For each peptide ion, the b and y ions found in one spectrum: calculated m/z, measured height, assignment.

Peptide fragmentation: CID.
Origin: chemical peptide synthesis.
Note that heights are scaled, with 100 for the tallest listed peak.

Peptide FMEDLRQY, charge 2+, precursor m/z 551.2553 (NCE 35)
{182.0812, 4} <y1>,{279.1162, 24} <b2>,{310.1397, 4} <y2>,{408.1588, 9} <b3>,{412.2009, 1} <y6²⁺>
{460.7184, 19} <b7²⁺>,{466.2408, 20} <y3>,{477.7211, 6} <y7²⁺>,{523.1857, 19} <b4>,{579.3250, 16} <y4>
{636.2698, 6} <b5>,{694.3519, 28} <y5>,{792.3709, 12} <b6>,{823.3945, 100} <y6>,{920.4294, 12} <b7>
{954.4349, 5} <y7>

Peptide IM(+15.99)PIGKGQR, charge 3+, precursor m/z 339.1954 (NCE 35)
{180.6031, 23} <y3²⁺>,{261.1267, 9} <b2>,{329.7034, 1} <y6²⁺>,{360.1990, 3} <y3>,{378.2298, 100} <y7²⁺>
{451.7475, 9} <y8²⁺>,{545.3154, 4} <y5>

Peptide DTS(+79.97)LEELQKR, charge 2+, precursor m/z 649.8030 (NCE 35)
{431.2725, 2} <y3>,{458.2665, 6} <y7²⁺>,{541.7657, 5} <y8²⁺>,{544.3566, 2} <y4>,{592.2896, 100} <y9²⁺>
{626.2069, 2} <b5>,{673.3992, 5} <y5>,{802.4418, 4} <y6>,{915.5258, 6} <y7>